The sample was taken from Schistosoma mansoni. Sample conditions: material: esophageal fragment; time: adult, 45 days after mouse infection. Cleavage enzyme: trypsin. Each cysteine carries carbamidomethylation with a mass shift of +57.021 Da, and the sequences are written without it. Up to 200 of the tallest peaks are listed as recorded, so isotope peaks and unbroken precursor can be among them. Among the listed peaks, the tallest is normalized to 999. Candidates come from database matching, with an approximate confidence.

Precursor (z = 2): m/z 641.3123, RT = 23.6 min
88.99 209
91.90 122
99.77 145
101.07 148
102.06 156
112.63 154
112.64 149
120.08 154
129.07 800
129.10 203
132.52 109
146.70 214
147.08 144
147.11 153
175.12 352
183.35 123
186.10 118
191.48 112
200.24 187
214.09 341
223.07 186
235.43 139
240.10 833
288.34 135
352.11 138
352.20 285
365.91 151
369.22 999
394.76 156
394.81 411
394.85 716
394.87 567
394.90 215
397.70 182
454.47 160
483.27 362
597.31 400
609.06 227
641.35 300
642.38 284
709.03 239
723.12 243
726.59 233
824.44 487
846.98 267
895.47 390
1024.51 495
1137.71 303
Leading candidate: EQEANLNNPPR (almost certain)
PTMs: none | Molecular formula: C52H84N18O20 | Explained intensity: 36% | Backbone bonds with an ion: 7 of 10 | Protein match: Ras-related protein Rab-13 (G4LXZ3) | Species: Schistosoma mansoni | Neutral mass: 1280.610 Da | Order taken from the database: E1-Q2, N5-L6
Ions assigned: 175.12 -> y1, 369.22 -> y3, 483.27 -> y4, 597.31 -> y5, 824.44 -> y7, 895.47 -> y8, 1024.51 -> y9, 352.20 -> y3-NH3, 240.10 -> b2-H2O, 102.06 -> a1, 101.07 -> imm. Q